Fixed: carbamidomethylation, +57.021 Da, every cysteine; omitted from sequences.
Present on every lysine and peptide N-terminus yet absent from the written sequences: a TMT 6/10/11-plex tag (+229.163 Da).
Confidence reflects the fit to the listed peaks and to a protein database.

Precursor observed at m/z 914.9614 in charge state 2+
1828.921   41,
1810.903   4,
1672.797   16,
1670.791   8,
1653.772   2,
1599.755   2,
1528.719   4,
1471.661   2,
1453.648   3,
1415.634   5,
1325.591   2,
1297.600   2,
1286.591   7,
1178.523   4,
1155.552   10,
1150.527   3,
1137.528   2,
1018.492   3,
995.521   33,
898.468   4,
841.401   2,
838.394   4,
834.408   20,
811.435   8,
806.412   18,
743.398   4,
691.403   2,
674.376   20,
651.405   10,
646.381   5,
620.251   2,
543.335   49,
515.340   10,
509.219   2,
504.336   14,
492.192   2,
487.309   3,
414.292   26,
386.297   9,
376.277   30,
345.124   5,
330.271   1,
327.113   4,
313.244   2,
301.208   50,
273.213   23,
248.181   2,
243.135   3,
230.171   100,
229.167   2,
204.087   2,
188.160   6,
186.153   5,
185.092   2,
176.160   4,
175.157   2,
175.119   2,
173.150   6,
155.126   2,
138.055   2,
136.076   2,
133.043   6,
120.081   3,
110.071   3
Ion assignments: 376.277 (y1), 504.336 (y2), 651.405 (y3), 811.435 (y4), 898.468 (y5), 995.521 (y6), 1155.552 (y7), 1286.591 (y8), 1415.634 (y9), 1528.719 (y10), 301.208 (b1), 414.292 (b2), 543.335 (b3), 674.376 (b4), 834.408 (b5), 1018.492 (b7), 1178.523 (b8), 1325.591 (b9), 1453.648 (b10), 487.309 (y2-NH3), 273.213 (a1), 386.297 (a2), 515.340 (a3), 646.381 (a4), 806.412 (a5), 1150.527 (a8), 1297.600 (a9), 1828.921 (prec), 185.092 (int(PS)), 243.135 (int(LE)), 327.113 (int(CPS-H2O)), 345.124 (int(CPS)), 492.192 (int(PSCF)), 620.251 (int(PSCFQ)), 120.081 (immonium F), 133.043 (immonium C(cam)), 230.171 (cleaved tag)
Putative peptide: ALEMCPSCFQK (0.99)
Modifications: only the fixed ones; Formula: C73[13C]8H131N17[15N]2O22S3; Theoretical neutral mass: 1827.9087 Da; Precursor error: -0.3 ppm; Bond coverage: 10 of 10; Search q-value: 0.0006; From protein: Tetratricopeptide repeat protein 1 (TTC1, Q99614); Protein positions: 142-152; Observed mass: 1827.908 Da; Stretches of unproven order: none

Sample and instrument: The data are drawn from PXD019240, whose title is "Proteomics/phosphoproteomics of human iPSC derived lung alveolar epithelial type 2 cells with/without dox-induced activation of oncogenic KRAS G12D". The specimen is from Homo sapiens. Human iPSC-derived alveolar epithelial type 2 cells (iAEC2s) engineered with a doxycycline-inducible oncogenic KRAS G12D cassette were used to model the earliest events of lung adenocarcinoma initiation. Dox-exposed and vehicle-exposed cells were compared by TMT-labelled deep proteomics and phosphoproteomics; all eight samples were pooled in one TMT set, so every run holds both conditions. Conditions of this sample: strain: iPSC line with NKX2-1 GFP and SFTPC tdTomato reporters; material: iPSC-derived alveolar epithelial type 2 cells; genotype: doxycycline-inducible KRAS G12D in AAVS1; extract: whole proteome; tmt mix: doxycycline vs vehicle. The protease here was trypsin. MS used: Q Exactive HF-X. Processing: isotope clusters collapsed and converted to charge 1; other peaks left as measured.